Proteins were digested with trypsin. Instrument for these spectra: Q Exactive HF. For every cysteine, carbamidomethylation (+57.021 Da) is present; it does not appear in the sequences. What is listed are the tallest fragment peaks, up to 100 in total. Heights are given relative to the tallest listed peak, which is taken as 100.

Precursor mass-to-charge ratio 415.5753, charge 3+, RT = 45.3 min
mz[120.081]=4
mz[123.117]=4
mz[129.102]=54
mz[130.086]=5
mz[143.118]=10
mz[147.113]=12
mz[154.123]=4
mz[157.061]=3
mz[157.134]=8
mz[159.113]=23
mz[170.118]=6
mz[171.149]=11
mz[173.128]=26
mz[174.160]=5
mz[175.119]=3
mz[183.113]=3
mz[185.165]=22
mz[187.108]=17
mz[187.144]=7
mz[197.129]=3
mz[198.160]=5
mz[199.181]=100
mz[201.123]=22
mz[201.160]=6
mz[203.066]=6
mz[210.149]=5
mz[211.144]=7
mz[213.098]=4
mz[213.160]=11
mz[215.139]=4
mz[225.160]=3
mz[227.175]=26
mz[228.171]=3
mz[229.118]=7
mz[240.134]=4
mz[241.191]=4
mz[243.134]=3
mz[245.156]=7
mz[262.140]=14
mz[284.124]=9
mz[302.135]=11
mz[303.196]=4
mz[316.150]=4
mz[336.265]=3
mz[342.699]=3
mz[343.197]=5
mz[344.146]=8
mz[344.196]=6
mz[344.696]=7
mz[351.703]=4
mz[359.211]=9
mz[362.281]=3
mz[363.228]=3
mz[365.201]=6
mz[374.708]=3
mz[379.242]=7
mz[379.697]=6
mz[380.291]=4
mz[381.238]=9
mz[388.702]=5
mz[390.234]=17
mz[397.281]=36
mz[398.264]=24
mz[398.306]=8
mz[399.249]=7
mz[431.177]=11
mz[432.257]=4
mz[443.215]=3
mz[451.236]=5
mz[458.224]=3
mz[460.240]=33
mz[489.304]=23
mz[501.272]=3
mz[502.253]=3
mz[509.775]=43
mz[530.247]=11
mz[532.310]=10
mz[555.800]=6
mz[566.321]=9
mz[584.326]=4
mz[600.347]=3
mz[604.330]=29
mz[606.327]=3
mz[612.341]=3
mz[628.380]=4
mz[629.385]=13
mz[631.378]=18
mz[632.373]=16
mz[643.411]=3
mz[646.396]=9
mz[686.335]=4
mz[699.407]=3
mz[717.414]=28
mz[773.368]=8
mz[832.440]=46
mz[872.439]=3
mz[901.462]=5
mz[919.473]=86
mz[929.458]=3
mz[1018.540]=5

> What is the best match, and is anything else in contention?
LIVSDLDVKDK
Confidence: very high
Close rivals: nothing close

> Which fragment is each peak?
y1-H2O = 129.102, y1-NH3 = 130.086, y1 = 147.113, int. IV-CO = 185.165, y3-NH3++ = 187.108, a2 = 199.181, int. DL-CO = 201.123, int. SD = 203.066, int. IV = 213.160, b2 = 227.175, int. VK = 228.171, int. DL = 229.118, y4++ = 245.156, y2 = 262.140, int. VSD-H2O = 284.124, int. VSD = 302.135, int. SDL = 316.150, int. DVK = 343.197, int. DLD = 344.146, y6++ = 359.211, y3 = 390.234, int. SDLD = 431.177, int. DLDV = 443.215, y8-H2O++ = 451.236, int. DVKD = 458.224, y8++ = 460.240, y4 = 489.304, y9++ = 509.775, y10++ = 566.321, y5 = 604.330, y6-H2O = 699.407, y6 = 717.414, y7 = 832.440, y8-H2O = 901.462, y8 = 919.473, y9 = 1018.540